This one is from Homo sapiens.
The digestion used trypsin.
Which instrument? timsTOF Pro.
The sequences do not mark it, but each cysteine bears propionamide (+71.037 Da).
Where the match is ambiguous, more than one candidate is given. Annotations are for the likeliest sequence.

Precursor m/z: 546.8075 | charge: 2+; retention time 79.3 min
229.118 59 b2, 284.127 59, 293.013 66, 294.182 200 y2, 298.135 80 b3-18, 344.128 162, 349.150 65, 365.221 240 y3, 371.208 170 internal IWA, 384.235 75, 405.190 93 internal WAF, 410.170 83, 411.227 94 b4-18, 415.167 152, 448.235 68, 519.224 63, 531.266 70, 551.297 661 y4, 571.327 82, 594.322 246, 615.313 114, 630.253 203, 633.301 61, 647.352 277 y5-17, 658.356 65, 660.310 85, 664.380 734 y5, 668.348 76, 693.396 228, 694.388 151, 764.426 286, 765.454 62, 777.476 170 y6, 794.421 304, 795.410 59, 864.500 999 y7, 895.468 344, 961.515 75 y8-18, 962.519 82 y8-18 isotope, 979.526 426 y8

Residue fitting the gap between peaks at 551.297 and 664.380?
The residue mass of leucine or isoleucine (L/I) is 113.084, which matches the gap of 113.083.

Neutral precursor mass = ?
1091.600 Da, i.e. (m/z − 1.00728) × 2.

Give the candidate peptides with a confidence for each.
LDSIIWAFK
Confidence in the match: very high

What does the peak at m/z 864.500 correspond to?
The signal at m/z 864.500 is annotated y7: the last 7 residues (SIIWAFK), charge 1+.

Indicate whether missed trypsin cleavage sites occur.
It has none.

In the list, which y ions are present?
y2, y3, y4, y5, y6, y7 and y8.